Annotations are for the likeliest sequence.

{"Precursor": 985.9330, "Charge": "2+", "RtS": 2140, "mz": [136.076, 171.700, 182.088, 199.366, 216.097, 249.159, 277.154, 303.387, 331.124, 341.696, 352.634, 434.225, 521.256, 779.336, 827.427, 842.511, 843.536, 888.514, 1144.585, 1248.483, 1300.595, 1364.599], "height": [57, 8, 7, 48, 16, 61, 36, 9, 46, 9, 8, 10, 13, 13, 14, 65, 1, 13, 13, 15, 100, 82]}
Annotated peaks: 136.076 -> Imm-Y, 216.097 -> int SQ, 249.159 -> a2, 277.154 -> b2, 331.124 -> int SQD, 434.225 -> y4, 521.256 -> y5, 779.336 -> y7, 1300.595 -> y12-CH4SO, 1364.599 -> y12
Sequences that fit:
#1 LYSQDPNNLM[Oxidation]EESSAEK [probable]
Chemical formula: C81H127N21O34S
Monoisotopic mass: 1969.8575 Da
Intensity explained: 67%
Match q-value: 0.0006
Observed mass: 1969.851 Da
Residues whose order the peaks leave open: L1-Y2, S3-D5, P6-M10, S14-K17

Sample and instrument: Sample from Schistosoma mansoni. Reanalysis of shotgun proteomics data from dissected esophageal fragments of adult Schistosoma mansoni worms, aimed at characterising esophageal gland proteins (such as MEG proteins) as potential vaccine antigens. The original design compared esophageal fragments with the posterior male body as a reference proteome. enzyme=trypsin. Mass spectrometer used: Q Exactive HF.